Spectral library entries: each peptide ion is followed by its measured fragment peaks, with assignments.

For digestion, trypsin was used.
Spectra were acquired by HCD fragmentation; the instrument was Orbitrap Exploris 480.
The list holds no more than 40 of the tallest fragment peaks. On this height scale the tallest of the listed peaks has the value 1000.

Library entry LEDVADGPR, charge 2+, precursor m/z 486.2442
<peaks>
102.0551: 40 (imm. E)
129.1022: 40
136.0761: 13
173.0924: 19
175.1187: 32 (y_1)
187.1083: 51
197.1290: 22
215.1392: 455 (a_2)
230.0820: 22
243.1343: 230 (b_2)
244.1308: 54
245.0769: 21 (int. ED)
272.1723: 13 (y_2)
274.1414: 15
311.1057: 18
312.1106: 27
312.1669: 34 (y_3-NH3)
313.1832: 17
329.1933: 433 (y_3)
340.1603: 29
358.1619: 250 (b_3)
389.2155: 13
427.1980: 14 (y_4-NH3)
429.2357: 32 (a_4)
436.2224: 19
444.2199: 92 (y_4)
457.2301: 20 (b_4)
468.2579: 21
477.2400: 22 (prec-H2O 2+)
498.2298: 15 (y_5-NH3)
513.3155: 18
515.2574: 338 (y_5)
614.3262: 208 (y_6)
712.3307: 24 (y_7-NH3)
729.3531: 1000 (y_7)
766.4344: 14
774.3793: 24
840.3828: 59 (y_8-H2O)
858.3963: 332 (y_8)
868.3858: 14
</peaks>
P(correct): 0.99

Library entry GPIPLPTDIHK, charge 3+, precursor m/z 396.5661
<peaks>
110.0718: 123 (imm. H)
120.0817: 161
127.0872: 729 (a_2)
155.0825: 1000 (b_2)
183.1500: 946 (int. PI-CO)
195.3980: 66
198.1293: 209
211.1452: 471 (int. PI)
240.1717: 156 (a_3)
259.4097: 70
266.1623: 91 (y_2-H2O)
268.1682: 101 (b_3)
279.9014: 57
284.1734: 269 (y_2)
314.1357: 71 (int. PTD)
337.2279: 107 (a_4)
346.6935: 104 (y_6-H2O 2+)
355.6982: 252 (y_6 2+)
365.2200: 128 (b_4)
368.2371: 113
460.7618: 64 (y_8 2+)
478.3094: 64 (b_5)
512.2883: 100 (y_4)
564.2828: 110 (int. PTDIH)
579.3264: 161
613.3329: 168 (y_5)
623.3174: 59
642.3867: 61
692.3770: 292 (y_6-H2O)
710.3870: 988 (y_6)
823.4775: 80 (y_7)
840.9286: 55
</peaks>
P(correct): 0.99